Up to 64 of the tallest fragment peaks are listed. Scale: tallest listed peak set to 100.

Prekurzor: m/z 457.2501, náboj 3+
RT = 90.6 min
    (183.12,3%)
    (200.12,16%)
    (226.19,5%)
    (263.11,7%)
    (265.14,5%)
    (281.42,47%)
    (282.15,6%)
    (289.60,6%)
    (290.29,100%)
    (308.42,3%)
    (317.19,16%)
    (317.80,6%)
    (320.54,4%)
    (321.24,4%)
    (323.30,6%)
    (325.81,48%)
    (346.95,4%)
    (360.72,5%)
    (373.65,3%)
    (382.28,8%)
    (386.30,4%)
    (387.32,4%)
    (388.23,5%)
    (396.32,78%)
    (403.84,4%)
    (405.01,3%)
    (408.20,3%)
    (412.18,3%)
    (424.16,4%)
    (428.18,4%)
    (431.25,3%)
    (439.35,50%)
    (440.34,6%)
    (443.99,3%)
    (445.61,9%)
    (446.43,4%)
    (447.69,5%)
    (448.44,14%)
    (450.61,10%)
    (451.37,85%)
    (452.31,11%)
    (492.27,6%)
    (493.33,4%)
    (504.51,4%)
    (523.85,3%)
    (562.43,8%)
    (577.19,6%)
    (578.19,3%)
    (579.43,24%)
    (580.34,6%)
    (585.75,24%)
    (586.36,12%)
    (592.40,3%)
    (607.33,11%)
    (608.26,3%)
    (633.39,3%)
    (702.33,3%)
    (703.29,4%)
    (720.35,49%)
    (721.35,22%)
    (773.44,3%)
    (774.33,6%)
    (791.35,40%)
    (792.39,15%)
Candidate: AQYEDIAQK[TMTpro] [firm]
Modifications: a TMTpro tag on K9
Precursor mass error: +5.5 ppm
Share of listed intensity explained: 65%
Organism: Homo sapiens
Observed mass: 1368.728 Da
Order not fixed by the main ion series: A1-Q2, Y3-E4
Assigned peaks:
451.37 y1
579.43 y2
290.29 y2²⁺
325.81 y3²⁺
382.28 y4²⁺
585.75 y7²⁺
200.12 b2
492.27 b4
607.33 b5
720.35 b6
360.72 b6²⁺
791.35 b7
396.32 b7²⁺
562.43 y2-NH3
633.39 y3-NH3
183.12 b2-NH3
702.33 b6-H2O
452.31 y1 M+1
580.34 y2 M+1
608.26 b5 M+1
721.35 b6 M+1
792.39 b7 M+1

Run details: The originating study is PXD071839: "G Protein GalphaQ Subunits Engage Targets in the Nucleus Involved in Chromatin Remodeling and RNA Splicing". organism=Homo sapiens. Experimental condition: strain: HEK293A; material: cells; extract: streptavidin pulldown of biotinylated proteins; multiplexed conditions: Galphaq(Q209L)-TurboID, Galphaq(wild type)-TurboID, TurboID-CaaX control. Digest: trypsin. Run on Orbitrap Fusion, fragmented with CID. The fragment scans are low resolution (about ±0.5 m/z).